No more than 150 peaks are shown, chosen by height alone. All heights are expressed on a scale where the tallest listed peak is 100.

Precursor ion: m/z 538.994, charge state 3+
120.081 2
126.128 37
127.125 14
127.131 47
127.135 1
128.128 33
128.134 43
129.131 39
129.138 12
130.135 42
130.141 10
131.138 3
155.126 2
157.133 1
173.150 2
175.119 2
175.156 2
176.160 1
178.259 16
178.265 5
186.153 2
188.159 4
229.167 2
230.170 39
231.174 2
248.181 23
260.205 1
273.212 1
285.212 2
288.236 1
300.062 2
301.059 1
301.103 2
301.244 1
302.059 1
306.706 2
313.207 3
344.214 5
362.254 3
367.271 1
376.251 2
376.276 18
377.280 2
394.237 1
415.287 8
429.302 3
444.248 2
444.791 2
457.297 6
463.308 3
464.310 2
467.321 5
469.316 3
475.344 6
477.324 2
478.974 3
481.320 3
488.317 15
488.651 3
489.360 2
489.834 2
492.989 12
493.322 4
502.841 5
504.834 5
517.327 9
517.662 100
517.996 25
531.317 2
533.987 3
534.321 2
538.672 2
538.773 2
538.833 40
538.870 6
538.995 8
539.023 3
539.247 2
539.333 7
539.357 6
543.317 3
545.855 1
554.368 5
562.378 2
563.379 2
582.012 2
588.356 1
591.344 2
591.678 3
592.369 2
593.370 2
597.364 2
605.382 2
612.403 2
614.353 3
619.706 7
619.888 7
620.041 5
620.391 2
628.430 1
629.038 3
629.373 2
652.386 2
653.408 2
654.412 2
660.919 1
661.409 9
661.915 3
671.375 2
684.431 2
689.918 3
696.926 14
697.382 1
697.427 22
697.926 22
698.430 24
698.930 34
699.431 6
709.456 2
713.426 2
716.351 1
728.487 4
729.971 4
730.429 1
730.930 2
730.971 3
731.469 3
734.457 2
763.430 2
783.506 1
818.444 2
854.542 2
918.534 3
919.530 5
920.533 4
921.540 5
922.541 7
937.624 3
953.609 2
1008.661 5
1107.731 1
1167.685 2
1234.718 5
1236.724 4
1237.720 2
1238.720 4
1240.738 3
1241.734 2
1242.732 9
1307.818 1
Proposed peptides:
- [+229.1629]-M[+15.9949]MVAGFK[+229.1629]K[+229.1629] (medium)
- [+229.1629]-MM[+15.9949]VAGFK[+229.1629]K[+229.1629] (very low)
Too few site-determining ions to place the modification firmly.
Precursor neutral mass: 1613.960 Da
Matched peaks (best match): imm F (120.08), reporter ion (126.13), reporter ion (127.13), reporter ion (127.13), reporter ion (127.14), reporter ion (128.13), reporter ion (128.13), reporter ion (129.13), reporter ion (129.14), reporter ion (130.14), reporter ion (130.14), reporter ion (131.14), cleaved tag (230.17), cleaved tag isotope (231.17), y2 2+ (367.27), y1 (376.28), y1 isotope (377.28), b2-CH4SO (444.25), y4 2+ (469.32), y5 2+ (504.83), prec-CH4SO 3+ (517.66), prec-CH4SO 3+ isotope (518.00), prec 3+ (539.00), prec 3+ isotope (539.33), b3-CH4SO (543.32), y6-NH3 2+ (545.86), y6 2+ (554.37), b4-CH4SO (614.35), y7 2+ (619.89), y7 2+ isotope (620.39), b5-CH4SO (671.38), b6-CH4SO (818.44), y4 (937.62), y5 (1008.66), y6 (1107.73)

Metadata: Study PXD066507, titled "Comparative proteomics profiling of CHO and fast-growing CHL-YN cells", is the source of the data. This sample is of Cricetulus griseus origin. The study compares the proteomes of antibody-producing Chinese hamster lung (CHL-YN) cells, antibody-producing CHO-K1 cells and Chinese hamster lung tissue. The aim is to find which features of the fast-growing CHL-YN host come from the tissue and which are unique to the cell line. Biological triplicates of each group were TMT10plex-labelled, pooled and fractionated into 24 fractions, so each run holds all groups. Sample conditions: tmt channels: CHO-K1-IgG cells, CHL-YN-IgG cells, lung tissue (triplicates); fraction: 23. The peptides come from proteins digested with trypsin. Acquisition details: instrument Orbitrap Fusion Lumos, fragmentation HCD.